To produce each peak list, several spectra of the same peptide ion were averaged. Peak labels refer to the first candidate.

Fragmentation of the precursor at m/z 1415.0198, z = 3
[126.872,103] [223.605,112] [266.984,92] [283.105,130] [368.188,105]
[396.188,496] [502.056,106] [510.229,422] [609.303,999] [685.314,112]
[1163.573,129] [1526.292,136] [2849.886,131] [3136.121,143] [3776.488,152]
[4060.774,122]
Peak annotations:
283.11 b3+
396.19 b4+
510.23 b5+
609.30 b6+
368.19 a4+
Suggested sequence: Q(-17.03)NGLNVFAVPTVLLSN(+0.98)TPHYDTFYGGAIPDEWFSGYLR
Est. probability: 0.60

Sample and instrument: The sample under study is from Escherichia coli. Note that fragmentation was by HCD.